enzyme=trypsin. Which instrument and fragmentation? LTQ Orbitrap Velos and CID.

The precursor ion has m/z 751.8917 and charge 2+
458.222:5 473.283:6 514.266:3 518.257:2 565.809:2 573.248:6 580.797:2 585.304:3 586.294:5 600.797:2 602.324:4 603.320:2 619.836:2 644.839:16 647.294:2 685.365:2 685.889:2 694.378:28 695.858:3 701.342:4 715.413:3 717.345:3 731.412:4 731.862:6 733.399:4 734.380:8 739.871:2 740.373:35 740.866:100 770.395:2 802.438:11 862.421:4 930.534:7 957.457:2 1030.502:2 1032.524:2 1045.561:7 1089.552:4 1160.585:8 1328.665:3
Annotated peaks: 473.283 [y4], 602.324 [y5], 715.413 [y6], 802.438 [y7], 930.534 [y8], 1045.561 [y9], 1160.585 [y10], 580.797 [y10++], 644.839 [y11++], 694.378 [y12++], 458.222 [b4], 573.248 [b5], 701.342 [b6], 1030.502 [b9], 1328.665 [b12]
Likeliest peptide: DVKDDKSLEQVAR
Certainty: near certain
Runners-up: -
Formula: C62H107N19O24
Mass error: -3.2 ppm
Share of listed intensity explained: 35%